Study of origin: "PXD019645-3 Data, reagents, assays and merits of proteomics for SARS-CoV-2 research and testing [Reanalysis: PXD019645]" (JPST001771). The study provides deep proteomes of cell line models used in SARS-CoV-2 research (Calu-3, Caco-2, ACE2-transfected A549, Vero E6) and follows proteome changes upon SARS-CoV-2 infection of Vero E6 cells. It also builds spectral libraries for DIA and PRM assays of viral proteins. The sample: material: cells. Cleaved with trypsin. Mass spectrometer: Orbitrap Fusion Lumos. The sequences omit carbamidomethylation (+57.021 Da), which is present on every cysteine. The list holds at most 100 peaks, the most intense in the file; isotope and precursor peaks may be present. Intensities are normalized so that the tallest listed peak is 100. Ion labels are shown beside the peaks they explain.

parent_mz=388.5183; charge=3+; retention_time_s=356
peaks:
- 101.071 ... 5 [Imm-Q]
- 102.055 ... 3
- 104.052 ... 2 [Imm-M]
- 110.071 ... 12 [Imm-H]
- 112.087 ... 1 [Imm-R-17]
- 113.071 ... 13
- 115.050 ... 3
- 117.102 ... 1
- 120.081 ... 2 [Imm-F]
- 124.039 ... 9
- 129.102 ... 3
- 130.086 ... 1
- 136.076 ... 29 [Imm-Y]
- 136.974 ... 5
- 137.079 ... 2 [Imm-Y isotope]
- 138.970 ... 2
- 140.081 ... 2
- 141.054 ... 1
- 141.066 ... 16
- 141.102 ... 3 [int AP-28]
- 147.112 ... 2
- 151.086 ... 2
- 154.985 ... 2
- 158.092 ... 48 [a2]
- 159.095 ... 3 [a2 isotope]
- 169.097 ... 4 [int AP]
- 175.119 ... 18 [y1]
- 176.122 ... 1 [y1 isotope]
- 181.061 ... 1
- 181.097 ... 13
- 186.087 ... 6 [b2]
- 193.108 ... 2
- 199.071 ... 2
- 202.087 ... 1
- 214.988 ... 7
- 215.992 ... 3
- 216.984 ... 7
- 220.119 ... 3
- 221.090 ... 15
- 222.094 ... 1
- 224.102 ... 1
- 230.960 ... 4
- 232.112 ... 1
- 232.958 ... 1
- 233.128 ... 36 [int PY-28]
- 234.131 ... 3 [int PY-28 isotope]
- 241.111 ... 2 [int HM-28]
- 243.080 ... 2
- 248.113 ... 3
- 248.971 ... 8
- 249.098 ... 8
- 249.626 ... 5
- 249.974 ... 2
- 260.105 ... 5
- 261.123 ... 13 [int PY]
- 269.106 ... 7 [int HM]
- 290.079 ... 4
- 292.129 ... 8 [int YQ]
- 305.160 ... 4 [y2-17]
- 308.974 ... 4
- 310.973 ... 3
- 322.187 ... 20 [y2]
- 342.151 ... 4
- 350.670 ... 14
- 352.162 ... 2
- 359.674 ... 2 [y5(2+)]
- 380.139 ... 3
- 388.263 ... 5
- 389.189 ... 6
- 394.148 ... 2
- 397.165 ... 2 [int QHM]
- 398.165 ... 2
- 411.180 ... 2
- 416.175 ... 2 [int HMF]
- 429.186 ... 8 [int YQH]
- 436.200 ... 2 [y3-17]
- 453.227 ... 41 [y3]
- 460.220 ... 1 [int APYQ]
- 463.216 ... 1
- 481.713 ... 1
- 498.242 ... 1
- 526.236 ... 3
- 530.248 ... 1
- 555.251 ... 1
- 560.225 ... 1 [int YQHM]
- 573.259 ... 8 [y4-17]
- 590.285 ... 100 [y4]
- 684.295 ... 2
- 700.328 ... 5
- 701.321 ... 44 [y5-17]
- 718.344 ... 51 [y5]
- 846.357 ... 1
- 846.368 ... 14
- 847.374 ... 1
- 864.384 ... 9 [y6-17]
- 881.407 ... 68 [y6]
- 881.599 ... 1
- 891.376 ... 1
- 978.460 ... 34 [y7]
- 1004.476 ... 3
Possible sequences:
1. NAPYQHMFR [near certain, 99%]
Modified residues: none
Formula: C52H74N16O13S
Calculated mass: 1162.5342 Da
Precursor error: -1.0 ppm
Bond coverage: 7 of 8
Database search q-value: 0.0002
Measured neutral mass: 1162.533 Da